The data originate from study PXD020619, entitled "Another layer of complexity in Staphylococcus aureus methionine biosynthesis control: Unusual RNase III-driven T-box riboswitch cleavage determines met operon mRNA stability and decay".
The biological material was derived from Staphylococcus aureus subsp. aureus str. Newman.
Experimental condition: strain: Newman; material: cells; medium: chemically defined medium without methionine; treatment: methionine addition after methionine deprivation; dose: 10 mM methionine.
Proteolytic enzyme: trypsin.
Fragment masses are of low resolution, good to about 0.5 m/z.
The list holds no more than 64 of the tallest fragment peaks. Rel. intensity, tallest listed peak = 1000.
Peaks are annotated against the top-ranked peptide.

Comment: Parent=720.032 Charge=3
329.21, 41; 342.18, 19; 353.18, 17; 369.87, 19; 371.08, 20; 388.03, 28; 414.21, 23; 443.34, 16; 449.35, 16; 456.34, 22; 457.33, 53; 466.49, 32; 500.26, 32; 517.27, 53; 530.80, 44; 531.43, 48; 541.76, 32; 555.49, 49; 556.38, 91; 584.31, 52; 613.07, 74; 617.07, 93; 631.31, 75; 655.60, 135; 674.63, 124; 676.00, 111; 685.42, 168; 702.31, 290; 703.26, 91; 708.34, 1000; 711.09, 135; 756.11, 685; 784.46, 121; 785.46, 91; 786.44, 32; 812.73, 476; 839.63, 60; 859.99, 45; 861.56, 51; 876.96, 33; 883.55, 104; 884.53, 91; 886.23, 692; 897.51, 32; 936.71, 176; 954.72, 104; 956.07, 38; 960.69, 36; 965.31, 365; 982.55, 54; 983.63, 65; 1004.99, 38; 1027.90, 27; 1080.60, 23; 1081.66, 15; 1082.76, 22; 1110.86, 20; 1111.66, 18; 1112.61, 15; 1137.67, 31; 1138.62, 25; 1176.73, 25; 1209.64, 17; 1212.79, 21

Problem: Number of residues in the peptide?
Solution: Residues: 19.

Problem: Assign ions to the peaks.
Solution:
466.49 y8++
530.80 y9++
617.07 y11++
674.63 y12++
756.11 y13++
812.73 y14++
886.23 y15++
936.71 y16++
965.31 y17++
388.03 b4+
371.08 b4-NH3+
517.27 b5-H2O+
631.31 b6-NH3+

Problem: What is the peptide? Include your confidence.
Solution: {"DNGTFIYDGDEPLLKPHVK": 0.99}

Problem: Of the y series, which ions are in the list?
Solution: y8, y9, y11, y12, y13, y14, y15, y16 and y17.